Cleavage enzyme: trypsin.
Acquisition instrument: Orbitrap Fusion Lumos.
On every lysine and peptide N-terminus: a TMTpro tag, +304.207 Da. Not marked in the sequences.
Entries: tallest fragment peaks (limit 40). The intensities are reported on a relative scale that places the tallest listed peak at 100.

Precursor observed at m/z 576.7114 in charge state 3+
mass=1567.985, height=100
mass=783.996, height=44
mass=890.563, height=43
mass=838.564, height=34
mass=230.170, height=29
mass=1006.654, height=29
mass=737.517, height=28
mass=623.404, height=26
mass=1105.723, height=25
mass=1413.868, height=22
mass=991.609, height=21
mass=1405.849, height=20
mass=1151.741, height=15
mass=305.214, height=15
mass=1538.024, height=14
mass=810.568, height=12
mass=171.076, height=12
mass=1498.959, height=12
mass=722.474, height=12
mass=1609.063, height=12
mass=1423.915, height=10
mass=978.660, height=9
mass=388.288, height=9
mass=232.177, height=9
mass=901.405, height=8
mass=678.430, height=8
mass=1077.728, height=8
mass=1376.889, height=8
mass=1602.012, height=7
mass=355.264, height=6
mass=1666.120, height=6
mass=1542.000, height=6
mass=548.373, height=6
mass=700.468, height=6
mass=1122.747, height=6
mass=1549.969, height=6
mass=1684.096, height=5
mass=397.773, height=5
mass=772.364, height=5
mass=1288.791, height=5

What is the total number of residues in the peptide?
Length: 8 residues.

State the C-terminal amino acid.
That is threonine (T).

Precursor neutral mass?
By the relation M = (m/z − 1.00728) × 3, M is 1727.112 Da.

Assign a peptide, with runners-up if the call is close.
KTPAVKAT (high, 99%)

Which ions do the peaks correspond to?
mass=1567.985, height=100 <unknown>
mass=783.996, height=44 <unknown>
mass=890.563, height=43 <y6+>
mass=838.564, height=34 <b2+>
mass=230.170, height=29 <unknown>
mass=1006.654, height=29 <b4+>
mass=737.517, height=28 <b1+>
mass=623.404, height=26 <y3+>
mass=1105.723, height=25 <b5+>
mass=1413.868, height=22 <unknown>
mass=991.609, height=21 <y7+>
mass=1405.849, height=20 <unknown>
mass=1151.741, height=15 <unknown>
mass=305.214, height=15 <cleaved tag>
mass=1538.024, height=14 <b6+>
mass=810.568, height=12 <a2+>
mass=171.076, height=12 <unknown>
mass=1498.959, height=12 <unknown>
mass=722.474, height=12 <y4+>
mass=1609.063, height=12 <b7+>
mass=1423.915, height=10 <unknown>
mass=978.660, height=9 <a4+>
mass=388.288, height=9 <unknown>
mass=232.177, height=9 <unknown>
mass=901.405, height=8 <unknown>
mass=678.430, height=8 <unknown>
mass=1077.728, height=8 <a5+>
mass=1376.889, height=8 <unknown>
mass=1602.012, height=7 <unknown>
mass=355.264, height=6 <unknown>
mass=1666.120, height=6 <unknown>
mass=1542.000, height=6 <unknown>
mass=548.373, height=6 <unknown>
mass=700.468, height=6 <int(PAVK)>
mass=1122.747, height=6 <unknown>
mass=1549.969, height=6 <unknown>
mass=1684.096, height=5 <unknown>
mass=397.773, height=5 <unknown>
mass=772.364, height=5 <unknown>
mass=1288.791, height=5 <unknown>

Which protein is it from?
ATP synthase F(0) complex subunit k, mitochondrial (Atp5mk, Q78IK2), residues 51 to 58.

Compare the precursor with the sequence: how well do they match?
Theoretical m/z = 576.7115, thus error = -0.2 ppm.